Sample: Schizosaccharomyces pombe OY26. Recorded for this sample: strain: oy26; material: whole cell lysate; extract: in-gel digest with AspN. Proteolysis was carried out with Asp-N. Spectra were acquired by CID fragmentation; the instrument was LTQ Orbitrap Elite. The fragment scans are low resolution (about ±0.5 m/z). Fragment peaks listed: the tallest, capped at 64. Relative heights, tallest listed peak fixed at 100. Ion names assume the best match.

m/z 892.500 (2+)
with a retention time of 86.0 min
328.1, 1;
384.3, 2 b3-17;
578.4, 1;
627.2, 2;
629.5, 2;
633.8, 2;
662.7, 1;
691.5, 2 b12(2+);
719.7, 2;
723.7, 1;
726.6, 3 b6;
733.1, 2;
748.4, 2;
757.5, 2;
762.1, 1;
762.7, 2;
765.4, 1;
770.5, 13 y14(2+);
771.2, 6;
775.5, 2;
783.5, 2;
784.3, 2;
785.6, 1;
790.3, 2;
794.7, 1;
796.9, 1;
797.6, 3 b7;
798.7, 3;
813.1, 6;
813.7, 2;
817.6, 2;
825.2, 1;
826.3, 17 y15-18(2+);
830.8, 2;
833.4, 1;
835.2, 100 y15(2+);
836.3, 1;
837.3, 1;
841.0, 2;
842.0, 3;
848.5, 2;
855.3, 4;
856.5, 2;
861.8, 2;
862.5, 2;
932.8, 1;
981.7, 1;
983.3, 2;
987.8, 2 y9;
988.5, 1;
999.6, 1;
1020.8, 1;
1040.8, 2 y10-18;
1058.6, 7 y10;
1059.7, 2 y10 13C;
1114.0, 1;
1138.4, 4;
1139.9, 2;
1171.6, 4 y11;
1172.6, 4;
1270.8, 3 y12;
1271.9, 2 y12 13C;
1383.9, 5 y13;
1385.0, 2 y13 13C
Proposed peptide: DERIVIATTRPETLLG
Posterior probability: 99%
Mods: none
Elemental formula: C77H134N22O26
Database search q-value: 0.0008
Protein match: Valine--tRNA ligase (vas2, O75005)
Observed mass: 1782.985 Da
Residues the ladder does not order: T8-E12, T13-G16